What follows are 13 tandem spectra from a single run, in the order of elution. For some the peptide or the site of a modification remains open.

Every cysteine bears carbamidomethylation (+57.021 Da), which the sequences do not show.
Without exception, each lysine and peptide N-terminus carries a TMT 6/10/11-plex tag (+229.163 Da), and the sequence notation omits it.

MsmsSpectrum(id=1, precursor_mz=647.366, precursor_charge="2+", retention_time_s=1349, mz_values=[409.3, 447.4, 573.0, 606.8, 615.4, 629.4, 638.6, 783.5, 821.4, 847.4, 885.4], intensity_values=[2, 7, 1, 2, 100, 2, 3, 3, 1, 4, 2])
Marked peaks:
447.4  y2 +AK
847.4  b5
638.6  p-H2O(2+)
Candidate: M[+15.9949]QINDAK (confidence 60%)

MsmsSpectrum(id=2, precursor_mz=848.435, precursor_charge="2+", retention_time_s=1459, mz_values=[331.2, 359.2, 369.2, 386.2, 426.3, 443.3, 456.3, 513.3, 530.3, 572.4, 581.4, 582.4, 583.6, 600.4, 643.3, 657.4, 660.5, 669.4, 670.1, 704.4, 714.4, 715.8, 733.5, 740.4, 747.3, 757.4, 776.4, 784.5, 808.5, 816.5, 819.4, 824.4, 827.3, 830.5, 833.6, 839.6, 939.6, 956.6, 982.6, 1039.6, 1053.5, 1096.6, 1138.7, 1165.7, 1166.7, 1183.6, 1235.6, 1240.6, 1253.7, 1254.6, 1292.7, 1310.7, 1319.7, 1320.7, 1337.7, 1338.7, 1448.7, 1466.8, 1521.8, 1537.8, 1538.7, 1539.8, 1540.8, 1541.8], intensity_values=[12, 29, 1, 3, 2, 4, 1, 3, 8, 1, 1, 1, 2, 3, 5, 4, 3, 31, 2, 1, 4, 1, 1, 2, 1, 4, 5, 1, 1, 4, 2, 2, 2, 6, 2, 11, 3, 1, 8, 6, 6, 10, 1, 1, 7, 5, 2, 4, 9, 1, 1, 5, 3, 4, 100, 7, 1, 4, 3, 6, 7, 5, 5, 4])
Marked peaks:
386.2  y4
443.3  y5 +G
530.3  y6 +S
643.3  y7 +L
757.4  y8 +N
982.6  y10 +PQ
1039.6  y11 +G
1096.6  y12 +G
1183.6  y13 +S
1240.6  y14 +G
1337.7  y15 +P
669.4  y15(2+)
359.2  b1 +E
456.3  b2 +P
600.4  b4 +GS
657.4  b5 +G
714.4  b6 +G
939.6  b8 +PQ
1053.5  b9 +N
1166.7  b10 +L
1253.7  b11 +S
1310.7  b12 +G
1521.8  b15 +PGG
426.3  y5-NH3
1319.7  y15-H2O
1320.7  y15-NH3
660.5  y15-H2O(2+)
582.4  b4-H2O
1292.7  b12-H2O
331.2  a1
839.6  p-H2O(2+)
1254.6  b11 M+1
1338.7  y15 M+1
Candidate: EPGSGGPQNLSGPGGR (confidence 99%)

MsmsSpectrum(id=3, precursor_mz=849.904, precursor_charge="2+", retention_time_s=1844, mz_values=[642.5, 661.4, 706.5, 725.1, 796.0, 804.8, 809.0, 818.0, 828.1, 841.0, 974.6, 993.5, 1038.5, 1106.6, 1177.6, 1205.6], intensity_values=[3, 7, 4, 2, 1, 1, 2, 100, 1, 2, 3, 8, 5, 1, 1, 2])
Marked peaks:
706.5  y6
1038.5  y9 +CGD
661.4  b5
993.5  b8 +CGD
1106.6  b9 +L
1205.6  b10 +V
841.0  p-H2O(2+)
Candidate: GASTDCGDLVM[+15.9949]TAR (confidence 90%)

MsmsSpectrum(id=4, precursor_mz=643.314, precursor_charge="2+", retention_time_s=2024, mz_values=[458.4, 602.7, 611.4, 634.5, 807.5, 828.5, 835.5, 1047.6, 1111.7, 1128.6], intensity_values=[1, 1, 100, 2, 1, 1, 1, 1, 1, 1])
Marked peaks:
835.5  b4
Candidate: YQQWM[+15.9949]ER (confidence 90%)

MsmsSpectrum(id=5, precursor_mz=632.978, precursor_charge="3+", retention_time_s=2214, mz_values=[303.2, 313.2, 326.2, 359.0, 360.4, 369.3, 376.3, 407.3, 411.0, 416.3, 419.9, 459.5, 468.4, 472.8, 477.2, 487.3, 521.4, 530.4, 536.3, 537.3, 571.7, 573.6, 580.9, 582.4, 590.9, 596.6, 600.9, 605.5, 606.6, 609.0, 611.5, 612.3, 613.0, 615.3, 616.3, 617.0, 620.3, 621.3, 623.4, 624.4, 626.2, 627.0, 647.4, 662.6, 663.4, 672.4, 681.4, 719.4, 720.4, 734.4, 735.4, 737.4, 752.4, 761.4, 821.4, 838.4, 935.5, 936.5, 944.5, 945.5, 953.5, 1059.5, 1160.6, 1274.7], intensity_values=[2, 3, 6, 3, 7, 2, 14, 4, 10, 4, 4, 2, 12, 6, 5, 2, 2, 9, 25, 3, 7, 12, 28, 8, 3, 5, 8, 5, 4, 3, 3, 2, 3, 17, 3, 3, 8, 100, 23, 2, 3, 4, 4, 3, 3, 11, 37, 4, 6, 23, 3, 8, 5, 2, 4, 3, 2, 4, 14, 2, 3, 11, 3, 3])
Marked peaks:
376.3  y1 +K
536.3  y2 +C
623.4  y3 +S
737.4  y4 +N
838.4  y5 +T
953.5  y6 +D
477.2  y6(2+)
582.4  y8(2+) +PL
487.3  b2 +EQ
647.4  b3 +C
734.4  b4 +S
944.5  b6 +PL
472.8  b6(2+)
1059.5  b7 +D
530.4  b7(2+)
1160.6  b8 +T
580.9  b8(2+)
1274.7  b9 +N
681.4  b10(2+) +S
719.4  y4-H2O
720.4  y4-NH3
821.4  y5-NH3
935.5  y6-H2O
936.5  y6-NH3
468.4  y6-H2O(2+)
672.4  b10-H2O(2+)
573.6  y8-H2O(2+) or y8-NH3(2+)
537.3  y2 M+1
624.4  y3 M+1
735.4  b4 M+1
945.5  b6 M+1
Candidate: EQCSPLDTNSCK (confidence 99%)

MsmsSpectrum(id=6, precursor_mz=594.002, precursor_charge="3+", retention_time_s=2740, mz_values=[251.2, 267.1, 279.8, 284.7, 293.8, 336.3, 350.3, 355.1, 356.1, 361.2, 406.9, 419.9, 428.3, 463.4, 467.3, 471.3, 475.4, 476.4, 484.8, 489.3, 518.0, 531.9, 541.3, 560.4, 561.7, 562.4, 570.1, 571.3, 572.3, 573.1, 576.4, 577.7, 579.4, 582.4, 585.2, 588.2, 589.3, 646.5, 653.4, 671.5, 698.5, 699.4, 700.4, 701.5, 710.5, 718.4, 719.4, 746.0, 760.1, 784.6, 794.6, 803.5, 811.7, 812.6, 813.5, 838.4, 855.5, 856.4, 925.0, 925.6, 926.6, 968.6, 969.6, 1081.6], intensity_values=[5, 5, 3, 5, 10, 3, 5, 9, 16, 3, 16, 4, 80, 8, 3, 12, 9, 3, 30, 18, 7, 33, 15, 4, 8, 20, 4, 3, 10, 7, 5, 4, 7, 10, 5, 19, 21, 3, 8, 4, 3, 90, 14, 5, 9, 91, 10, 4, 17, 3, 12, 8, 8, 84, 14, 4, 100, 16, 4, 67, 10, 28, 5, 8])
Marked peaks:
475.4  y4
589.3  y5 +N
718.4  y6 +E
855.5  y7 +H
428.3  y7(2+)
968.6  y8 +L
484.8  y8(2+)
1081.6  y9 +I
541.3  y9(2+)
646.5  y11(2+) +PI
489.3  b3 +TAS
293.8  b4(2+) +P
699.4  b5 +I
812.6  b6 +I
406.9  b6(2+)
925.6  b7 +L
463.4  b7(2+)
531.9  b8(2+) +H
653.4  b10(2+) +EN
710.5  b11(2+) +N
760.1  b12(2+) +V
803.5  b13(2+) +S
572.3  y5-NH3
838.4  y7-NH3
471.3  b3-H2O
784.6  a6
794.6  b13-H2O(2+) or b6-H2O
588.2  p-H2O(3+)
476.4  y4 M+1
719.4  y6 M+1
813.5  b6 M+1
856.4  y7 M+1
926.6  b7 M+1
969.6  y8 M+1
Candidate: TASPIILHENNVSR (confidence 99%)

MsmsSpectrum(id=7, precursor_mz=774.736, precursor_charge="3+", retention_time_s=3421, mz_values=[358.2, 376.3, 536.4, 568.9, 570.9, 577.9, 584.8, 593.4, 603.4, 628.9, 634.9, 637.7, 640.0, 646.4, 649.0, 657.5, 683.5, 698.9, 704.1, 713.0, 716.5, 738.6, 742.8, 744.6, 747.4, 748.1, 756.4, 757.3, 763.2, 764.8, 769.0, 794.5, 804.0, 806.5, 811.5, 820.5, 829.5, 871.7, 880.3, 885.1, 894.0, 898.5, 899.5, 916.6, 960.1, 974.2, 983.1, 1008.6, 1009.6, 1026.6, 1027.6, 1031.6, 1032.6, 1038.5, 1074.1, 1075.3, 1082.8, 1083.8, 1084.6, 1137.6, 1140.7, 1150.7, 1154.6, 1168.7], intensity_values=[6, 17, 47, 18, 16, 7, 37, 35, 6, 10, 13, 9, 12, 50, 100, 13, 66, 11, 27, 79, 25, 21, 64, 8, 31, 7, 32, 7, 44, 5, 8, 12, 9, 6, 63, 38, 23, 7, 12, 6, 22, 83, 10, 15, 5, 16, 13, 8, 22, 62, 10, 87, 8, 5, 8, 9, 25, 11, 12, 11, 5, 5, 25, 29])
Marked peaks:
376.3  y1 +K
536.4  y2 +C
683.5  y3 +F
811.5  y4 +Q
898.5  y5 +S
1026.6  y6 +Q
1154.6  y7 +Q
577.9  y7(2+)
646.4  y8(2+) +H
747.4  y10(2+) +SD
804.0  y11(2+) +L
593.4  y13(3+) +GI
983.1  y15(2+) +TS
603.4  b4
716.5  b5 +I
829.5  b6 +L
916.6  b7 +S
1031.6  b8 +D
1168.7  b9 +H
584.8  b9(2+)
649.0  b10(2+) +Q
713.0  b11(2+) +Q
756.4  b12(2+) +S
820.5  b13(2+) +Q
894.0  b14(2+) +F
794.5  y4-NH3
1008.6  y6-H2O
1009.6  y6-NH3
1137.6  y7-NH3
738.6  y10-H2O(2+)
1150.7  b9-H2O
640.0  b10-H2O(2+)
885.1  b14-H2O(2+)
704.1  y9(2+) or b11-H2O(2+)
974.2  b15(2+) or y15-H2O(2+)
769.0  p-H2O(3+)
1027.6  y6 M+1
1032.6  b8 M+1
Candidate: QTSGILSDHQQSQFCK (confidence 99%)

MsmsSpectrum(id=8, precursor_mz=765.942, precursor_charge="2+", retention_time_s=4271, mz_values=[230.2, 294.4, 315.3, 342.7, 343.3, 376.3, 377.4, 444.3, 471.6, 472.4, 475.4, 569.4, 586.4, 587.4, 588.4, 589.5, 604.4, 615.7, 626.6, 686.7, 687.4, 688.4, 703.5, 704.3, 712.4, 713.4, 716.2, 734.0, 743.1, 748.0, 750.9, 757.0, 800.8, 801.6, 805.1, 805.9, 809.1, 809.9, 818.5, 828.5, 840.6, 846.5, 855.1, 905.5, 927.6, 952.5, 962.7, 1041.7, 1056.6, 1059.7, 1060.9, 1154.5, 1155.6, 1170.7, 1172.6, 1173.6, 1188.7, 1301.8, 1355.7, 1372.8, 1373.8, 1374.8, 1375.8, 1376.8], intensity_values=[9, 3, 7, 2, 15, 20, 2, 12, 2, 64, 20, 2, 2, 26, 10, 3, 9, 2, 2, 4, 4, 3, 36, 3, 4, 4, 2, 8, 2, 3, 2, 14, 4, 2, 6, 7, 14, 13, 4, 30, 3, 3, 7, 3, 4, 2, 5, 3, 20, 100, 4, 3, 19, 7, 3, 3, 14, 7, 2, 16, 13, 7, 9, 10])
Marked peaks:
376.3  y1 +K
475.4  y2 +V
604.4  y3 +E
703.5  y4 +V
818.5  y5 +D
905.5  y6 +S
962.7  y7 +G
1059.7  y8 +P
1188.7  y9 +E
343.3  b1 +L
472.4  b2 +E
569.4  b3 +P
626.6  b4 +G
828.5  b6 +SD
927.6  b7 +V
1056.6  b8 +E
1155.6  b9 +V
586.4  y3-H2O
587.4  y3-NH3
1041.7  y8-H2O
1170.7  y9-H2O
315.3  a1
444.3  a2
757.0  p-H2O(2+)
377.4  y1 M+1
588.4  y3-NH3 M+1
1060.9  y8 M+1
Candidate: LEPGSDVEVK (confidence 99%)

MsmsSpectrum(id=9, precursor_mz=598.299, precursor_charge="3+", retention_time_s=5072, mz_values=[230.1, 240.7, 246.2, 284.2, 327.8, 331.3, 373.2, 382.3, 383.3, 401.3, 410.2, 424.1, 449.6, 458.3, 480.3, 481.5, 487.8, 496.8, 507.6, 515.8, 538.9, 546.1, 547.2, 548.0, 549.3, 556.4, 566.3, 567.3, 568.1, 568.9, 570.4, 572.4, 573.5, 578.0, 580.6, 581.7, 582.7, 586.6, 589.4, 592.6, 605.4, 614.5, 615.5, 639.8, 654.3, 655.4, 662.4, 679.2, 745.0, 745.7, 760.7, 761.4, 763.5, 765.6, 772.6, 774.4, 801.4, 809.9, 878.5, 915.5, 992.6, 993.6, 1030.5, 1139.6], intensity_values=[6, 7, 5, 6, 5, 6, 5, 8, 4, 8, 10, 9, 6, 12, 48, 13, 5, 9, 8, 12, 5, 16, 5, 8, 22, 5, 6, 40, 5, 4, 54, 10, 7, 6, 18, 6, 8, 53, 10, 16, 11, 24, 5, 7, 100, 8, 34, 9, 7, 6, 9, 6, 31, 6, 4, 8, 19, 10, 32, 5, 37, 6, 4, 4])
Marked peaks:
246.2  y2 +AR
480.3  y4 +PH
240.7  y4(2+)
567.3  y5 +S
284.2  y5(2+)
654.3  y6 +S
327.8  y6(2+)
801.4  y7 +F
401.3  y7(2+)
915.5  y8 +N
458.3  y8(2+)
1030.5  y9 +D
515.8  y9(2+)
566.3  y10(2+) +T
549.3  b3 +FGD
662.4  b4 +L
763.5  b5 +T
878.5  b6 +D
992.6  b7 +N
496.8  b7(2+)
1139.6  b8 +F
570.4  b8(2+)
774.4  b12(2+)
809.9  b13(2+) +A
487.8  b7-H2O(2+)
592.6  p-H2O(3+)
655.4  y6 M+1
993.6  b7 M+1
Candidate: FGDLTDNFSSPHAR (confidence 99%)

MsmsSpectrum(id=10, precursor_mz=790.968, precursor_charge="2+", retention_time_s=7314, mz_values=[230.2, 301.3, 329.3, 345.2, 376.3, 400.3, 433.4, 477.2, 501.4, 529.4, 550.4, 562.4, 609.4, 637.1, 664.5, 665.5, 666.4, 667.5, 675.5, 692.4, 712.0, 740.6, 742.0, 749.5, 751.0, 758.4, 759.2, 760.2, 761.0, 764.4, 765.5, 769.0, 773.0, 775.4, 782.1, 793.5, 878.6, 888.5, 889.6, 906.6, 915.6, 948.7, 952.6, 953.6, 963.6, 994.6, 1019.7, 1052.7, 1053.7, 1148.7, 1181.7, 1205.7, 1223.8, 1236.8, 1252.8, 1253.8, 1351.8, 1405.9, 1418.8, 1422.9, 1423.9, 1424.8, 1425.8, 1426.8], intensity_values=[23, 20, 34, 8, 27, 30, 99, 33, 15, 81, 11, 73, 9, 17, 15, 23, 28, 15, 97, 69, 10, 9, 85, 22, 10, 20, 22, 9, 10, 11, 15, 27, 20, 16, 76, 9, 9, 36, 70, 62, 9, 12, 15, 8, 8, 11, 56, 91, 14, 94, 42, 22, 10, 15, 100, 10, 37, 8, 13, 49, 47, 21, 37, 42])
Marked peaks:
376.3  y1 +K
433.4  y2 +G
562.4  y3 +E
675.5  y4 +L
889.6  y6 +TI
1052.7  y7 +Y
1181.7  y8 +E
1252.8  y9 +A
329.3  b1 +V
400.3  b2 +A
529.4  b3 +E
692.4  b4 +Y
793.5  b5 +T
906.6  b6 +I
1019.7  b7 +L
1148.7  b8 +E
1205.7  b9 +G
775.4  b5-H2O
888.5  b6-H2O
301.3  a1
501.4  a3
664.5  a4
765.5  a5
878.6  a6
782.1  p-H2O(2+)
1053.7  y7 M+1
1253.8  y9 M+1
Candidate: VAEYTILEGK (confidence 99%)

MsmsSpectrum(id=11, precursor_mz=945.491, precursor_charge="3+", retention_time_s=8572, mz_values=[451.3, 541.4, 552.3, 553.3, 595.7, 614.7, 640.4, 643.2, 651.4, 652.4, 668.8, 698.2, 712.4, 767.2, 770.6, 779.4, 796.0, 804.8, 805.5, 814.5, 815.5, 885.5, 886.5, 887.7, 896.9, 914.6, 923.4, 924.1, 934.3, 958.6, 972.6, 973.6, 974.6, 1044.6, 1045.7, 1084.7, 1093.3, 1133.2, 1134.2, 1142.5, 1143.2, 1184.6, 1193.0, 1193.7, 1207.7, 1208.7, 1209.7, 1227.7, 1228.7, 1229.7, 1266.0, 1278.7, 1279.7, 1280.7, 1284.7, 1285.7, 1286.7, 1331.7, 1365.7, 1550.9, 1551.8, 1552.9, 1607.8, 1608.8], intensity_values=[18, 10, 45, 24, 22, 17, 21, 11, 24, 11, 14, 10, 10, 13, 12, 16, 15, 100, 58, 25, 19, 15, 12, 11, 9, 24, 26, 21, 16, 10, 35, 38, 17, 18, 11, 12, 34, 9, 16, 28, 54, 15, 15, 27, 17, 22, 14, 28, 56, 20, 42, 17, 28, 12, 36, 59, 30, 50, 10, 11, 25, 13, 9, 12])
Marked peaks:
451.3  y3 +YIR
552.3  y4 +T
651.4  y5 +V
885.5  y7 +AY
972.6  y8 +S
1227.7  y11 +PSA
1284.7  y12 +G
643.2  y12(2+)
541.4  b3 +VVI
1044.6  b8
1207.7  b9 +Y
1278.7  b10 +A
1550.9  b13 +GSQ
1607.8  b14 +G
804.8  b14(2+)
805.5  y16-H2O(2+)
1133.2  b21-H2O(2+)
814.5  y6 or y16(2+)
652.4  y5 M+1
1045.7  b8 M+1
Candidate: VVINNSTSYAGSQGPSASAYVTYIR (confidence 99%)

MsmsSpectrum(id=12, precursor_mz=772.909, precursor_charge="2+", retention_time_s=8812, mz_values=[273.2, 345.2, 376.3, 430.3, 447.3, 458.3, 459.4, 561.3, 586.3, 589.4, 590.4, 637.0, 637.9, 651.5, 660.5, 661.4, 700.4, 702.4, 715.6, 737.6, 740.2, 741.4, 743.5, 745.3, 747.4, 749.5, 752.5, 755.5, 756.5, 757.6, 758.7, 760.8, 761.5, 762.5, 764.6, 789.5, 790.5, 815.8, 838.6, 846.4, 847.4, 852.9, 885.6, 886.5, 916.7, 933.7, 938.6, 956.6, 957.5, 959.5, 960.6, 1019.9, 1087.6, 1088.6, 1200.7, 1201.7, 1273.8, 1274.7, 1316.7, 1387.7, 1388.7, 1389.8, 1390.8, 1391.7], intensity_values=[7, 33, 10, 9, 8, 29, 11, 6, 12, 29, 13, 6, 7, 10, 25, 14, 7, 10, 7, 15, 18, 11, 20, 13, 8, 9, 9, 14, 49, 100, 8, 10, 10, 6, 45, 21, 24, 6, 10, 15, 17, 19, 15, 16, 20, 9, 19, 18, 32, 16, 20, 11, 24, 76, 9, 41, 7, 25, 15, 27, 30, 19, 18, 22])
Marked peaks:
586.3  y4
756.5  y6 +GI
885.6  y7 +E
956.6  y8 +A
1200.7  y10 +LM
345.2  b1 +D
589.4  b3 +LM
660.5  b4 +A
789.5  b5 +E
846.4  b6 +G
959.5  b7 +I
1273.8  b9 +QW
430.3  a2
561.3  a3
458.3  y3 or b2
1087.6  y9 or b8
590.4  b3 M+1
Candidate: DLMAEGIQWPR (confidence 99%)

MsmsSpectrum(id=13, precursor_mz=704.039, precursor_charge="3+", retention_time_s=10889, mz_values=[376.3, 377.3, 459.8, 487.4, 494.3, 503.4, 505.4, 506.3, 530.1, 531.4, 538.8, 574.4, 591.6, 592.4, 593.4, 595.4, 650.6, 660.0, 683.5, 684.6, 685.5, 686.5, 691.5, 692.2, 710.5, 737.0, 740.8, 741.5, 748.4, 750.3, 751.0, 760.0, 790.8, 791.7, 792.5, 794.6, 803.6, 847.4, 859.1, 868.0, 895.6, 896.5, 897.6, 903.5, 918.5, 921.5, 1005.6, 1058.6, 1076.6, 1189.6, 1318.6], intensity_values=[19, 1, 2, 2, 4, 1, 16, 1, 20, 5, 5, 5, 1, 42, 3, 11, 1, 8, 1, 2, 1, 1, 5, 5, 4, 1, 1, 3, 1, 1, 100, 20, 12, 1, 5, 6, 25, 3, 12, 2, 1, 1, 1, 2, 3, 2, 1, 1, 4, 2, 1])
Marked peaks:
376.3  y1 +K
505.4  y2 +E
592.4  y3 +S
691.5  y4 +V
792.5  y5 +T
921.5  y6 +E
847.4  b5
918.5  b6 +A
1005.6  b7 +S
1076.6  b8 +A
538.8  b8(2+)
1189.6  b9 +L
595.4  b9(2+)
660.0  b10(2+) +E
710.5  b11(2+) +T
760.0  b12(2+) +V
803.6  b13(2+) +S
574.4  y3-H2O
494.3  b7-H2O(2+)
530.1  b8-H2O(2+)
751.0  b12-H2O(2+)
794.6  b13-H2O(2+)
859.1  b14-H2O(2+)
377.3  y1 M+1
506.3  y2 M+1
593.4  y3 M+1
Candidate: EEEMVASALETVSEK (confidence 99%)

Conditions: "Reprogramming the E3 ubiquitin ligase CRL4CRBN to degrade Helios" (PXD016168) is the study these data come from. The sample was taken from Homo sapiens. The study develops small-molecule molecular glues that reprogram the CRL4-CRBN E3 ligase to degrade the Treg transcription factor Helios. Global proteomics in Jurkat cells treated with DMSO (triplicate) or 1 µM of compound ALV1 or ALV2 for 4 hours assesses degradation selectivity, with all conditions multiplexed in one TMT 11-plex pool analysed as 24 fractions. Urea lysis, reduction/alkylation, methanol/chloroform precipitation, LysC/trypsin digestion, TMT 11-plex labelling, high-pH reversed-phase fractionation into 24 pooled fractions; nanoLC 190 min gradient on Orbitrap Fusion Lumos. Experimental condition: run type: fraction series; strain: Jurkat; material: cells; health: T-cell acute lymphoblastic leukemia cell line; time: 4 hours; tmt channels: vehicle (DMSO) x3, ALV1 1 µM, ALV2 1 µM; fraction: 24. Digestion of the proteins employed trypsin. The instrument was Orbitrap Fusion Lumos, and the fragmentation method was CID. MS2 resolution: low (0.5 m/z tolerance).